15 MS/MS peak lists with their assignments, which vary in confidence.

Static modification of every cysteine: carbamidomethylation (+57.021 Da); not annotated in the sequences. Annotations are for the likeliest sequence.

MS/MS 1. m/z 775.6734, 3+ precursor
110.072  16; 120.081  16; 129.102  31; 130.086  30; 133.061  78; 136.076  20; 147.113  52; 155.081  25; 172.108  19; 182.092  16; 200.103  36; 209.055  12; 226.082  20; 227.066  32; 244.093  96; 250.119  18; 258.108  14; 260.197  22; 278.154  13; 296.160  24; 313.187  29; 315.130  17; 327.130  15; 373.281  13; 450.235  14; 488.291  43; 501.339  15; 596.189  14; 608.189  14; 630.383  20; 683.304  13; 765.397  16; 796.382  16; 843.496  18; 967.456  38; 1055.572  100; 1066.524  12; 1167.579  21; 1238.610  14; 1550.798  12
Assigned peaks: 147.113: y1 +K | 260.197: y2 +I | 373.281: y3 +L | 501.339: y4 +Q | 630.383: y5 +E | 843.496: y7 +NV | 1055.572: y9 +PD | 244.093: b2 +DQ | 315.130: b3 +A | 596.189: b6 +D[Cation:Al]AA | 129.102: y1-H2O | 130.086: y1-NH3 | 226.082: b2-H2O | 227.066: b2-NH3 | 172.108: int. QA-CO | 200.103: int. QA | 258.108: int. EQ | 327.130: int. PDN | 683.304: int. PDNVEQ
Best candidate: DQADAADSADSAQPDNVEQLIK + an aluminium ion in place of three protons (+23.958 Da) (site open) [0.40]

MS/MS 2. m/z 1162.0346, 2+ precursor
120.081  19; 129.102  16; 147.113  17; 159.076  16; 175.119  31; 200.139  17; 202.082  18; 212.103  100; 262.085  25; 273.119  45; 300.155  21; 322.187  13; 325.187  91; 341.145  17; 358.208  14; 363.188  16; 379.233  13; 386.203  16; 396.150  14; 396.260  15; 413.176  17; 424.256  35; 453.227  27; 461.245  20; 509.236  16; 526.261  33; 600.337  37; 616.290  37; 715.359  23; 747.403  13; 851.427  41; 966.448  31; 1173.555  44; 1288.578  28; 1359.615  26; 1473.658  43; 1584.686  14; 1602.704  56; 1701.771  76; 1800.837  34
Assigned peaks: 147.113: y1 +K | 363.188: y3 +SE | 851.427: y8 | 966.448: y9 +N[Deamidated] | 159.076: b2 +SA | 273.119: b3 +N | 386.203: b4 +I | 129.102: y1-H2O | 1602.704: y15-NH3 | 358.208: a4 | 120.081: imm(F)
Best candidate: SANIFGNGFNSTFN[Deamidated]GFGNLSEK [0.85]

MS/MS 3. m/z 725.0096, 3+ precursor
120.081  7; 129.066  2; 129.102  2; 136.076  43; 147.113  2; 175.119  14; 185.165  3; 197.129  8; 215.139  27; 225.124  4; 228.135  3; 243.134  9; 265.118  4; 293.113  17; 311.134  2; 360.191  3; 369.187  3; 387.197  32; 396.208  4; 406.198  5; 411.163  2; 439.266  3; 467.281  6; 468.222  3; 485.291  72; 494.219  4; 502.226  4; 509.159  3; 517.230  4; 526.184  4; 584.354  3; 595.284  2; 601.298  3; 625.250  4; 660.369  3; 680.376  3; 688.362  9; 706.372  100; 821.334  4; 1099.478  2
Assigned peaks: 175.119: y1 +R | 387.197: y3 +PD | 526.184: y4 +D[Cation:Al] | 625.250: y5 +V | 1099.478: y9 | 243.134: b2 +EL | 406.198: b3 +Y | 369.187: y3-H2O | 509.159: y4-NH3 | 821.334: y7-NH3 | 225.124: b2-H2O | 517.230: b4-H2O | 215.139: a2 | 120.081: imm(F) | 136.076: imm(Y)
Best candidate: ELYELVQQAFNNVVDPDR and an aluminium ion in place of three protons (+23.958 Da), position not fixed by the fragments [0.40]

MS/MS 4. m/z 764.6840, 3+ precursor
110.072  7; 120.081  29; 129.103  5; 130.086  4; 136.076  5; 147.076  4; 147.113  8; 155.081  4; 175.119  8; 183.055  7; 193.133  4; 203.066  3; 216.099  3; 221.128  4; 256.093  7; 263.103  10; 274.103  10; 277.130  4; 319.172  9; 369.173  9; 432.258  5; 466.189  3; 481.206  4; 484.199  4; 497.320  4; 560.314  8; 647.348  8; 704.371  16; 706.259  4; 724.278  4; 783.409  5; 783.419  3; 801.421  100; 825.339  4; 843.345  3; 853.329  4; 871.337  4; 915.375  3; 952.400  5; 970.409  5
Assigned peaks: 175.119: y1 +R | 319.172: y3 +GS | 432.258: y4 +I | 560.314: y6 +GA | 647.348: y7 +S | 704.371: y8 +G | 801.421: y9 +P | 274.103: b3 +DGT | 915.375: b8 | 783.409: y9-H2O | 256.093: b3-H2O | 369.173: b4-H2O | 155.081: int. PG | 203.066: int. DS | 216.099: int. SQ | 263.103: int. DF | 120.081: imm(F)
Best candidate: DGTLIEDFVFDSQPGSGAIGSR with an aluminium ion in place of three protons (+23.958 Da) (unlocalised) [0.40]

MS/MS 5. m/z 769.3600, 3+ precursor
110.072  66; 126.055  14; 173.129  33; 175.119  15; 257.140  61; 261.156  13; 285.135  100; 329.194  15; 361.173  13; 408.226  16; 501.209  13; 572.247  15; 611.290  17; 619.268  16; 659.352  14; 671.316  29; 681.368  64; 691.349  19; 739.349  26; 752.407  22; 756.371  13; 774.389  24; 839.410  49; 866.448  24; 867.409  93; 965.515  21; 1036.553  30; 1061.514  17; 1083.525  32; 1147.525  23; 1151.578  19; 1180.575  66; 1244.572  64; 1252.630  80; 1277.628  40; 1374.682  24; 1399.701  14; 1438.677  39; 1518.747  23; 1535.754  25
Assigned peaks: 175.119: y1 +R | 774.389: y6 | 1147.525: y9 +PEM[Oxidation] | 1244.572: y10 +P | 671.316: y11(2+) +P | 1438.677: y12 +P | 611.290: b6 | 739.349: b7 +Q | 867.409: b8 +Q | 1061.514: b10 +PP | 1083.525: y9-CH4SO | 1180.575: y10-CH4SO | 1277.628: y11-CH4SO | 1374.682: y12-CH4SO | 361.173: b7-H2O(2+) | 839.410: a8
Best candidate: GGRPNEQQPPPPEM[Oxidation]PSWTQR isolated at M+1 [0.90]

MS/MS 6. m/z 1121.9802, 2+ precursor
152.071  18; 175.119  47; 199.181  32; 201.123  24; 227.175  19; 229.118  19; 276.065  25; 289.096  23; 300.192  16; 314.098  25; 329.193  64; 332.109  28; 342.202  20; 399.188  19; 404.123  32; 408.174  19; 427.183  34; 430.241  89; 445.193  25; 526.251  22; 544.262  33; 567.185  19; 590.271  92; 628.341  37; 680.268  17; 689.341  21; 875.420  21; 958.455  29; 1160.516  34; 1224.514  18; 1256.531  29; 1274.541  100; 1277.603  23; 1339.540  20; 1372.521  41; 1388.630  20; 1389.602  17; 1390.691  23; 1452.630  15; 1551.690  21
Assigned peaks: 175.119: y1 +R | 329.193: y3 +PG | 1372.521: y13 | 332.109: b3 +EDS | 445.193: b4 +L | 544.262: b5 +V | 1274.541: y13-H3PO4 | 314.098: b3-H2O | 427.183: b4-H2O | 526.251: b5-H2O | 300.192: int. SLV
Best candidate: EDSLVVIDPCEAASSSSS[Phospho]PGR [0.50]; EDSLVVIDPCEAAS[Phospho]SSSSPGR [0.15]; EDSLVVIDPCEAASS[Phospho]SSSPGR [0.10]; EDSLVVIDPCEAASSS[Phospho]SSPGR [0.10]
These differ only in where the modification sits.
From protein: Inositol polyphosphate 5-phosphatase K isoform X1 (LOC118269157, A0A9R0EKN6)

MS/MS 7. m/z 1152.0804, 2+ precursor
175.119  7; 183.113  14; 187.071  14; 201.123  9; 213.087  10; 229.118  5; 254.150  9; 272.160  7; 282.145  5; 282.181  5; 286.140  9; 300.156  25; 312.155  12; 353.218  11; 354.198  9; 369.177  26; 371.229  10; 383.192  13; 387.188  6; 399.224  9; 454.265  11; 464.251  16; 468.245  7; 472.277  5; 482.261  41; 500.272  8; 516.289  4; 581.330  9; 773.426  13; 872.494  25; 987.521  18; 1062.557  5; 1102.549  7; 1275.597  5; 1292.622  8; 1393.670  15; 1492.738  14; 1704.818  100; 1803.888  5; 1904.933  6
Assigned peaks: 175.119: y1 +R | 516.289: y4 +NQV | 773.426: y7 +GSL | 872.494: y8 +V | 987.521: y9 +D | 1102.549: y10 +D | 1292.622: y11 +W[Trp->Kynurenin] | 1393.670: y12 +T | 1492.738: y13 +V | 1704.818: y15 +PD | 1803.888: y16 +V | 1904.933: y17 +T | 187.071: b2 +EG | 300.156: b3 +I | 399.224: b4 +V | 500.272: b5 +T | 1275.597: y11-NH3 | 282.145: b3-H2O | 482.261: b5-H2O | 581.330: b6-H2O | 272.160: a3 | 371.229: a4 | 472.277: a5 | 183.113: int. VT-H2O | 201.123: int. VT | 213.087: int. PD | 312.155: int. VPD
Best candidate: EGIVTVPDVTW[Trp->Kynurenin]DDVGSLNQVR [0.90]
From protein: Nuclear valosin-containing protein-like (LOC118267430, A0A2H1WAY0)

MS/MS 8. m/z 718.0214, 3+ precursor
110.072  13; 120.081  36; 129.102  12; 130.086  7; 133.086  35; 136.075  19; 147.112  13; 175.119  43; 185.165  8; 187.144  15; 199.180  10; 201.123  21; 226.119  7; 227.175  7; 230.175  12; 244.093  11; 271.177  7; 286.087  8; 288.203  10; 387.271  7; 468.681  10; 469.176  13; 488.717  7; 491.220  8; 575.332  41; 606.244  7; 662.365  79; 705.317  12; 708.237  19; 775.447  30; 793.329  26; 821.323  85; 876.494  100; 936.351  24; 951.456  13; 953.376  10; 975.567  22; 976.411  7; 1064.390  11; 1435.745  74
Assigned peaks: 175.119: y1 +R | 288.203: y2 +I | 387.271: y3 +V | 575.332: y5 +GM | 662.365: y6 +S | 775.447: y7 +L | 876.494: y8 +T | 975.567: y9 +V | 708.237: b6 | 821.323: b7 +I | 936.351: b8 +D | 271.177: y2-NH3 | 201.123: a2 | 793.329: a7 | 244.093: int. DQ
Best candidate: DLNPEDIDQLVTLSGMVIR and an aluminium ion in place of three protons (+23.958 Da), position not fixed by the fragments [0.90]

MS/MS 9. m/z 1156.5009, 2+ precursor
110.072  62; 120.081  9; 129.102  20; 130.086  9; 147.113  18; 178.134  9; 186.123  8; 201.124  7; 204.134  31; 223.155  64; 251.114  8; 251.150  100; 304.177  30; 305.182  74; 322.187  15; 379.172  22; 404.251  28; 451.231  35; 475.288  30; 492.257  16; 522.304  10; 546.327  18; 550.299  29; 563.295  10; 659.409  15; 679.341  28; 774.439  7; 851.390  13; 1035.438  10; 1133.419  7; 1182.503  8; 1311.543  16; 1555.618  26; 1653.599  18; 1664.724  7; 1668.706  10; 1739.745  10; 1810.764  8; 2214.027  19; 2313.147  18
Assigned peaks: 147.113: y1 +K | 204.134: y2 +G | 305.182: y3 +T | 404.251: y4 +V | 475.288: y5 +A | 546.327: y6 +A | 659.409: y7 +L | 774.439: y8 +D | 251.150: b2 +HL | 322.187: b3 +A | 451.231: b4 +E | 550.299: b5 +V | 679.341: b6 +E | 851.390: b8 +GD | 1133.419: b10 +S[Phospho]D | 1653.599: b14 | 129.102: y1-H2O | 130.086: y1-NH3 | 186.123: y2-H2O | 1664.724: y16-H3PO4 | 304.177: b3-H2O | 1035.438: b10-H3PO4 | 1182.503: b11-H3PO4 | 1311.543: b12-H3PO4 | 1555.618: b14-H3PO4 | 1668.706: b15-H3PO4 | 1739.745: b16-H3PO4 | 1810.764: b17-H3PO4 | 223.155: a2 | 522.304: a5 | 201.124: int. VT | 110.072: imm(H) | 120.081: imm(F)
Best candidate: HLAEVEGDS[Phospho]DFEEDLAAVTGK [0.98]

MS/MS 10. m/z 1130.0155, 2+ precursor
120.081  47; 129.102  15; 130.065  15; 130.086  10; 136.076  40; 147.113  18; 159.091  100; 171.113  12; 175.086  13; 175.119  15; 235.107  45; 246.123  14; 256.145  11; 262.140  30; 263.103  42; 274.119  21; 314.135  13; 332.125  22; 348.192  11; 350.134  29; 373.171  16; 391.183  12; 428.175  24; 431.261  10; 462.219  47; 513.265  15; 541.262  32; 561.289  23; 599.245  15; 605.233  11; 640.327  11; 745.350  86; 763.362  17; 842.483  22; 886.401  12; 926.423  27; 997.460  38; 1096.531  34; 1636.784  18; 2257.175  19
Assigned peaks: 147.113: y1 +K | 262.140: y2 +D | 391.183: y3 +E | 462.219: y4 +A | 561.289: y5 +V | 763.362: y6 +W[Oxidation] | 926.423: y7 +Y | 997.460: y8 +A | 1096.531: y9 +V | 1636.784: y14 | 263.103: b2 +DF | 350.134: b3 +S | 129.102: y1-H2O | 130.086: y1-NH3 | 373.171: y3-H2O | 745.350: y6-H2O | 332.125: b3-H2O | 605.233: b5-H2O | 235.107: a2 | 171.113: int. VA | 246.123: int. SW-CO | 274.119: int. SW | 314.135: int. PTD | 428.175: int. PTDN | 541.262: int. PTDNI | 640.327: int. PTDNIV | 120.081: imm(F) | 136.076: imm(Y) | 159.091: imm(W)
Best candidate: DFSWSPTDNIVAYW[Oxidation]VAEDK [0.90]

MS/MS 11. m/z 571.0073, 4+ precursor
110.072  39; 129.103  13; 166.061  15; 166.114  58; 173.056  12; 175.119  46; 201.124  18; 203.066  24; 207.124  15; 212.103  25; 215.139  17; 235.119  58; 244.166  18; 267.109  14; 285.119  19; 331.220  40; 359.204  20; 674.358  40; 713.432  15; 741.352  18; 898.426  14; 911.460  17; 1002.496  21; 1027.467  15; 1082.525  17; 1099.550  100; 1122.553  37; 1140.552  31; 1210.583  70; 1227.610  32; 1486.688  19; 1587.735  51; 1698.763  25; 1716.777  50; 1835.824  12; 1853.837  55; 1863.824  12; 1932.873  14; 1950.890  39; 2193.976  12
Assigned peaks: 175.119: y1 +R | 331.220: y2 +R | 166.114: y2(2+) | 674.358: y5 +EVD | 1002.496: y8 +NVD | 1099.550: y9 +P | 1227.610: y10 +Q | 1486.688: y13 +GSD | 1587.735: y14 +T | 1716.777: y15 +E | 1853.837: y16 +H | 1950.890: y17 +P | 2193.976: y20 +N[Deamidated]GA | 203.066: b2 +SN[Deamidated] | 1082.525: y9-NH3 | 1210.583: y10-NH3 | 1698.763: y15-H2O | 1835.824: y16-H2O | 1932.873: y17-H2O | 173.056: int. N[Deamidated]G | 207.124: int. PH-CO | 212.103: int. PN | 235.119: int. PH | 267.109: int. HE | 110.072: imm(H)
Best candidate: SN[Deamidated]GAPHETGSDQPNVDEVDRR [0.98]
From protein: Nuclear pore complex protein Nup98-Nup96 (LOC118280944, A0A9R0F2A6)

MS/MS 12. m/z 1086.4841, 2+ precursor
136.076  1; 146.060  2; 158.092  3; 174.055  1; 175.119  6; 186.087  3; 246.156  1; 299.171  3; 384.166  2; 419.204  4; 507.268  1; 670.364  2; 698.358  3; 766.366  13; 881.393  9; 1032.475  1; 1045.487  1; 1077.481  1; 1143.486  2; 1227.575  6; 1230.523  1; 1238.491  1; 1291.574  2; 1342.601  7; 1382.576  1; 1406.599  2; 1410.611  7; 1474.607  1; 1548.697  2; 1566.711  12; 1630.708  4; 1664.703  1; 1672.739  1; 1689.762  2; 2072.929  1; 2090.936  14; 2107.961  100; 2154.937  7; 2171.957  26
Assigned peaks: 175.119: y1 +R | 246.156: y2 +A | 1474.607: y12 | 1630.708: y13 +R | 186.087: b2 +NA | 299.171: b3 +I | 698.358: b6 +QDR | 158.092: a2 | 670.364: a6 | 1077.481: precursor-H2O(2+) | 2171.957: precursor
Best candidate: NAIQDRPLSFDDCVAWAR and a calcium ion in place of two protons (+37.947 Da), position not fixed by the fragments [0.40]

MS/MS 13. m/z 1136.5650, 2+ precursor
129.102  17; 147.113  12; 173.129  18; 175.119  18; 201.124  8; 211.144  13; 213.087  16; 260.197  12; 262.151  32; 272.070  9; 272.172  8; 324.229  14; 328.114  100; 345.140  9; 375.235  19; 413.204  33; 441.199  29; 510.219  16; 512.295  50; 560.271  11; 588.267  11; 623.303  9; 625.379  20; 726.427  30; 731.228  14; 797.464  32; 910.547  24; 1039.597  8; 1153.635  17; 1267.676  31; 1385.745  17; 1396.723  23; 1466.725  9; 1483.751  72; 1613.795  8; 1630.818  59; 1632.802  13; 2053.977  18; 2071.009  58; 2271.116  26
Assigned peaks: 175.119: y1 +R | 262.151: y2 +S | 375.235: y3 +I | 512.295: y4 +H | 625.379: y5 +L | 726.427: y6 +T | 797.464: y7 +A | 910.547: y8 +L | 1039.597: y9 +E | 1153.635: y10 +N | 1267.676: y11 +N | 1396.723: y12 +E | 1483.751: y13 +S | 1630.818: y14 +F | 2071.009: y18 | 201.124: b2 +SL | 413.204: b4 +PD | 1466.725: y13-NH3 | 1613.795: y14-NH3 | 2053.977: y18-NH3 | 510.219: b5-H2O | 623.303: b6-H2O | 173.129: a2 | 2271.116: precursor | 211.144: int. LP | 213.087: int. PD | 328.114: int. PDD | 441.199: int. LPDD | 588.267: int. PDDIF
Best candidate: SLPDDIFSENNELATLHISR isolated at M+1 [0.99]

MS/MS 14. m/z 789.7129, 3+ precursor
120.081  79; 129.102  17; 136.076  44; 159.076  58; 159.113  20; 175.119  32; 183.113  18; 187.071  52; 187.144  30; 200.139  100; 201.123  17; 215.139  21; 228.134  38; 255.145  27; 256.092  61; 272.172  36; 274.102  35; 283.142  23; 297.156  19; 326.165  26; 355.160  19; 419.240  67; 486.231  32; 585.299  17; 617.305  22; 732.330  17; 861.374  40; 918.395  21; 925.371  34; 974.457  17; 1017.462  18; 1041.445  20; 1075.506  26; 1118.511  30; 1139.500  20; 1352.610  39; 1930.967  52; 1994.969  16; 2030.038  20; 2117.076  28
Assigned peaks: 175.119: y1 +R | 272.172: y2 +P | 419.240: y3 +F | 925.371: y7 | 1139.500: y9 +TI | 1994.969: y16 | 187.071: b2 +DA | 274.102: b3 +S | 255.145: y2-NH3 | 617.305: y5-CH4SO | 732.330: y6-CH4SO | 861.374: y7-CH4SO | 974.457: y8-CH4SO | 1075.506: y9-CH4SO | 1930.967: y16-CH4SO | 2030.038: y17-CH4SO | 2117.076: y18-CH4SO | 256.092: b3-H2O | 355.160: b4-H2O | 159.076: a2 | 183.113: int. VT-H2O | 187.144: int. TI-CO | 201.123: int. VT | 215.139: int. TI | 120.081: imm(F)
Best candidate: DASVTVRPTW[Oxidation]VTIEDM[Oxidation]DFPR [0.35]

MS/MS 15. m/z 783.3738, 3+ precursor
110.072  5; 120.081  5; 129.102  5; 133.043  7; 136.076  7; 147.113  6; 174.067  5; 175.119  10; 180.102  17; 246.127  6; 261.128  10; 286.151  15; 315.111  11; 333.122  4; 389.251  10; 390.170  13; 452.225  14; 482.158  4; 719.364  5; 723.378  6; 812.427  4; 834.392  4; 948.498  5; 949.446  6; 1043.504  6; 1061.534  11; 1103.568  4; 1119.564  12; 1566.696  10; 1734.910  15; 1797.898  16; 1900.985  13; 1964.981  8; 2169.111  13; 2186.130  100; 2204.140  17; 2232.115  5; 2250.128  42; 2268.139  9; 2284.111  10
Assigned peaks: 175.119: y1 +R | 389.251: y3 +IT | 286.151: b2 +RE | 812.427: y8-CH4SO | 1043.504: y10-NH3 | 1734.910: y16-CH4SO | 1964.981: y18-H3PO4 | 452.225: b4-H3PO4 | 949.446: b8-H3PO4 | 723.378: b13-H3PO4(2+)
Best candidate: REPS[Phospho]PERDQIALAGM[Oxidation]PDITR [0.85]

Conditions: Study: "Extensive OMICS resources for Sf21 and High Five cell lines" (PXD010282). Organisms in this study: Spodoptera frugiperda and Trichoplusia ni. The proteins underwent trypsin digestion. Fragments with a clear isotope pattern were recalculated as singly charged ions.